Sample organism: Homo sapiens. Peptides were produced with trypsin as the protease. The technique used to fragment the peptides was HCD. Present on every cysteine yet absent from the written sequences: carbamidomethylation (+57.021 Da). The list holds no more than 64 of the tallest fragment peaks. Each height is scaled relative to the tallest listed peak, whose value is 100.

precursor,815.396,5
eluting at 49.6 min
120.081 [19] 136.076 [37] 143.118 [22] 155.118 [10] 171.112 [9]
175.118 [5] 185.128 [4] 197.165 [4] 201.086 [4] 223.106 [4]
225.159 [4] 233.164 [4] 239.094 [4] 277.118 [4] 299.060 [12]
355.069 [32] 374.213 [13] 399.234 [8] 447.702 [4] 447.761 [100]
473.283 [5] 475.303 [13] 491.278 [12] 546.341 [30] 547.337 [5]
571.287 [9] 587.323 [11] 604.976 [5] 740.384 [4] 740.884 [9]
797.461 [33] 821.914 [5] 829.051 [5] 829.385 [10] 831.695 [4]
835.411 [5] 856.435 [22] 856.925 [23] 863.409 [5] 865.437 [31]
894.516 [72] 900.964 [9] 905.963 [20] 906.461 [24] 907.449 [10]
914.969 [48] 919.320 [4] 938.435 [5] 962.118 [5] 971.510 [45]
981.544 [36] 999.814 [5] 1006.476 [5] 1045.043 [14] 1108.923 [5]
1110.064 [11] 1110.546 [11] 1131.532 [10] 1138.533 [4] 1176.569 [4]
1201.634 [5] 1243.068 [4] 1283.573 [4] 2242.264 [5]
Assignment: [+42.0106]-ALIHAPPQRPQDDYSVLFEDTSYADGYSPPLNVAQR
Estimated confidence: 0.90
Next best: none close
Mods: acetylation on the N-terminus | Molecular formula: C182H270N48O59 | Monoisotopic mass: 4071.9603 Da | Explained intensity: 45%
Matched peaks:
120.081: Imm-F
136.076: Imm-Y
143.118: internal VA-CO
171.112: internal VA
175.118: y1
277.118: internal FE
374.213: y3
399.234: y7^2+
447.761: y8^2+
473.283: y4
491.278: y9^2+
587.323: y5
797.461: y7
894.516: y8
907.449: b16-NH3^2+
981.544: y9
1110.546: b19^2+
1201.634: y11